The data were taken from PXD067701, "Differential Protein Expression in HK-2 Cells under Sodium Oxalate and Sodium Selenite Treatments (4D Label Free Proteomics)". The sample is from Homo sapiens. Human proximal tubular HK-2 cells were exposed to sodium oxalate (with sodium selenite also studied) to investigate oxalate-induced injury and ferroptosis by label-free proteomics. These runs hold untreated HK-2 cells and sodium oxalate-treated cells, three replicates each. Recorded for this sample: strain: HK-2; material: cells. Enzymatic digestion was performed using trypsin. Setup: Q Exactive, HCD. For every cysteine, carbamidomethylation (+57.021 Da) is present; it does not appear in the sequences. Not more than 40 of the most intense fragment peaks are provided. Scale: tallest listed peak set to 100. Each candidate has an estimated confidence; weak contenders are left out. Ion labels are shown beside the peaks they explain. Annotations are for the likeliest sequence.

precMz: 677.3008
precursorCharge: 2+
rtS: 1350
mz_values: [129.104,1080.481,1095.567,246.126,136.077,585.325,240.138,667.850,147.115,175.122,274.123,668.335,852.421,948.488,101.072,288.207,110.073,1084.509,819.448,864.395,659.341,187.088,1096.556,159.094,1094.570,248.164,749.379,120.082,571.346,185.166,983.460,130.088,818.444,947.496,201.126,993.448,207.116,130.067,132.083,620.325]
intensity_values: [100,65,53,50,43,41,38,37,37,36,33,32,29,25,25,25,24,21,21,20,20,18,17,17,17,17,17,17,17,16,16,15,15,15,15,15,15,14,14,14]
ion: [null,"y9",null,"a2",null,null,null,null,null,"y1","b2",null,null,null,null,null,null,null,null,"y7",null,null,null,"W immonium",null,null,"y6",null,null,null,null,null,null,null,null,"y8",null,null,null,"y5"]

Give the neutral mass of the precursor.
The expression (m/z − 1.00728) × 2 evaluates to 1352.587 Da.

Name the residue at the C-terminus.
The residue is arginine (R).

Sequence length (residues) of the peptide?
The peptide is 11 residues long.

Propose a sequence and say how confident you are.
SWSEDETLCAR
Certainty: 99%

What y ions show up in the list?
y1, y5, y6, y7, y8 and y9.